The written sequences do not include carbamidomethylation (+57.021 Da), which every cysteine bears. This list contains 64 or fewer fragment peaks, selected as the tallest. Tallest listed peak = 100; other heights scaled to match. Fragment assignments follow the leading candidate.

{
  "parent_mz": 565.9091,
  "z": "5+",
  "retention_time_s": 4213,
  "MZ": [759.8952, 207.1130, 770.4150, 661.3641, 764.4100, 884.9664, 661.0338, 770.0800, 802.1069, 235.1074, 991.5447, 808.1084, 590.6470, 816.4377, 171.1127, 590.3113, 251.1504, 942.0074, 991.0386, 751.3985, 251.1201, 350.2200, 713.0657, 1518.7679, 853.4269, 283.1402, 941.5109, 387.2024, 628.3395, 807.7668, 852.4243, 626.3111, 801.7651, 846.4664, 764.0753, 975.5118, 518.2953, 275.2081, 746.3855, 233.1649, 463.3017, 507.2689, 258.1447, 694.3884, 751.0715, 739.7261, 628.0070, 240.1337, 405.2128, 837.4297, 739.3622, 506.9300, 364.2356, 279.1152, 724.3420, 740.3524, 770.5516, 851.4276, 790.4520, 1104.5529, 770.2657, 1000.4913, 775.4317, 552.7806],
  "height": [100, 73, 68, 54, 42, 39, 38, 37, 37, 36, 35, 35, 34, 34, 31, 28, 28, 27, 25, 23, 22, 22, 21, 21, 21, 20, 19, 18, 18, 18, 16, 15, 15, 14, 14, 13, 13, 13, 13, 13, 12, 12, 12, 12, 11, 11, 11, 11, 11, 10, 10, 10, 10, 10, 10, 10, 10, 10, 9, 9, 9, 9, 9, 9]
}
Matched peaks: b2 at 171.1127; int SF-CO at 207.1130; int SF at 235.1074; b3-H2O at 240.1337; int IH at 251.1504; b3 at 258.1447; y2 at 275.2081; int VIH at 350.2200; int IHL at 364.2356; b4-H2O at 387.2024; b4 at 405.2128; int VIHL at 463.3017; y13^3 at 506.9300; y13^3 isotope at 507.2689; b5 at 518.2953; y9^2 at 552.7806; y15^3 at 590.3113; y15^3 isotope at 590.6470; y10^2 at 626.3111; y16^3 at 628.0070; y16^3 isotope at 628.3395; y17^3 at 661.0338; y17^3 isotope at 661.3641; b14-NH3^2 at 694.3884; y19^3 at 713.0657; b8 at 746.3855; y20^3 at 751.0715; y13^2 at 759.8952; b22^3 at 770.0800; b22^3 isotope at 770.4150; y6 at 775.4317; y22^3 at 807.7668; b23^3 at 808.1084; y14^2 at 816.4377; y7 at 846.4664; y15^2 at 884.9664; y16^2 at 941.5109; y16^2 isotope at 942.0074; y8 at 975.5118; y17^2 at 991.0386; y17^2 isotope at 991.5447; y9 at 1104.5529; y13 at 1518.7679
Potential peptides: {"AVSFIGNGVVIHLPGLFEEAEKNEKK": "99%"}
Modifications: none | Share of listed intensity explained: 77% | Bonds covered: 20 of 25 | Protein match: Adenylosuccinate synthetase isozyme 1 (Adss1, P28650) | Protein's organism: Mus musculus | Order taken from the database: A1-V2, P14-L16, E21-K22

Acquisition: Sampled organism(s): Mus musculus. Experimental condition: material: tibialis anterior muscle (pooled); extract: diGly (K-ε-GG) ubiquitin remnant peptide enrichment. Proteins were subjected to digestion with trypsin. Measured on Orbitrap Fusion Lumos (HCD).